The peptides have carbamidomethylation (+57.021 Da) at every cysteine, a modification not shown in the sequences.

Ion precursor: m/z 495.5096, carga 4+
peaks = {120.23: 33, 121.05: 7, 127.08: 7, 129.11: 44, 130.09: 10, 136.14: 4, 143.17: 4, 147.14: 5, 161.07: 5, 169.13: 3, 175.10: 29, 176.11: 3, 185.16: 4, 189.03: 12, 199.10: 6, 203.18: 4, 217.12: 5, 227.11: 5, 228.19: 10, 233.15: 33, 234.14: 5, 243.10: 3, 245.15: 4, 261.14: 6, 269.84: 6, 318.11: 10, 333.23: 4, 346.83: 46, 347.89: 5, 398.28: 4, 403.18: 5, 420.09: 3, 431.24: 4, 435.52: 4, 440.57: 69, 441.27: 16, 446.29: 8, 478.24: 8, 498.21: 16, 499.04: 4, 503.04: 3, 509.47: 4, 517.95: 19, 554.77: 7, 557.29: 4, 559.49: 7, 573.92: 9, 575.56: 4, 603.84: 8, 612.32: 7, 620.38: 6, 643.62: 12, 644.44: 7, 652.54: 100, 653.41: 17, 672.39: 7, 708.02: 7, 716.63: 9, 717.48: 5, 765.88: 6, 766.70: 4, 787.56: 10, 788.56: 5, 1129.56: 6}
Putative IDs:
1) FLGMVKPGDQVDFRVDR (almost certain, 99%)
Monoisotopic mass: 1978.0095 Da
Precursor mass error: -0.1 ppm
Backbone bonds with an ion: 10 of 16
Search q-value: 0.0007
From protein: Fatty acid synthase (MSMEI_4637, I7GCU8)
Residues the ladder does not order: F1-L2, Q10-D12, F13-D16
Annotation:
120.23 → imm F
175.10 → y1
233.15 → a2
243.10 → b2-H2O
261.14 → b2
318.11 → b3
346.83 → y5++
431.24 → b4-H2O
517.95 → y8++
573.92 → y15+++
575.56 → y9++
603.84 → y10++
652.54 → y11++
716.63 → y12++
765.88 → y13++

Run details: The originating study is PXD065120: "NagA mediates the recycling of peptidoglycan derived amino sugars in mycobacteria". The sample comes from Mycolicibacterium smegmatis. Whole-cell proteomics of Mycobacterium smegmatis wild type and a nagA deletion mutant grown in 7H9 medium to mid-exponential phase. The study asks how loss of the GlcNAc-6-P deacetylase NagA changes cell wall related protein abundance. Sample details: material: whole cells; medium: Middlebrook 7H9; time: mid-exponential phase (OD600 0.8); genotype: wild type. The sample was digested using trypsin. Instrument used: Orbitrap Fusion. Low-resolution MS/MS; allow 0.5 m/z on fragment masses.